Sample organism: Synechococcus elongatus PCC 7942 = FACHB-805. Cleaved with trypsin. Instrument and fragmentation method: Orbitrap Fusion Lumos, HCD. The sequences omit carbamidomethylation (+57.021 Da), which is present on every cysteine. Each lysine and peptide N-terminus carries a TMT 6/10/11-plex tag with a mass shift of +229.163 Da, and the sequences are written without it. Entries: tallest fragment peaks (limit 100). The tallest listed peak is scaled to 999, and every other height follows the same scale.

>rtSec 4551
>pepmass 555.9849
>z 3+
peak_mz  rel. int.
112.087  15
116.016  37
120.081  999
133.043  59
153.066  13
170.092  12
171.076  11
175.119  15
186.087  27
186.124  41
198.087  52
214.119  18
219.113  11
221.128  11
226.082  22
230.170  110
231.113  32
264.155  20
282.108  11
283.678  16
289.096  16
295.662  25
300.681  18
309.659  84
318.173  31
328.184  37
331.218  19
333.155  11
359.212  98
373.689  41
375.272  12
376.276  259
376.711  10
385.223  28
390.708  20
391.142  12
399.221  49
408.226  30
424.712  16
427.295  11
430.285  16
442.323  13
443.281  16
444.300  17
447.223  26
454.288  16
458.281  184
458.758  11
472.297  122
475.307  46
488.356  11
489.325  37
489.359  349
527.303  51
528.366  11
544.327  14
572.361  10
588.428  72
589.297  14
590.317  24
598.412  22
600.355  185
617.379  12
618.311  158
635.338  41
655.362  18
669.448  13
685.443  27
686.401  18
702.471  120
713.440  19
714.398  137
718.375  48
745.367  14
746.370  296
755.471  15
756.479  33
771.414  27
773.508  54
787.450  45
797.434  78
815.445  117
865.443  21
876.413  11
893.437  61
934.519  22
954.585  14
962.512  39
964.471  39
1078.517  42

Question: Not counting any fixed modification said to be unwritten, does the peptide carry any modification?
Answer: Negative.

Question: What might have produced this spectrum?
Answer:
#1 EVCQFANVLK	99%

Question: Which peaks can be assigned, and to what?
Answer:
mz,ion
120.081,immonium F
133.043,immonium C(cam)
186.087,internal-AN
186.124,internal-NV-28
214.119,internal-NV
219.113,internal-FA
230.170,cleaved tag
289.096,internal-CQ
331.218,a1
333.155,internal-FAN
359.212,b1
376.276,y1
430.285,a2
458.281,b2
489.359,y2
588.428,y3
590.317,a3
618.311,b3
685.443,y4-17
702.471,y4
718.375,a4
746.370,b4
756.479,y5-17
773.508,y5
865.443,a5
876.413,b5-17
893.437,b5
964.471,b6
1078.517,b7

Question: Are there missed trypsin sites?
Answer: There are none.

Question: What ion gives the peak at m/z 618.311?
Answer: The signal at m/z 618.311 corresponds to b3, namely the first 3 residues (EVC), charge 1+.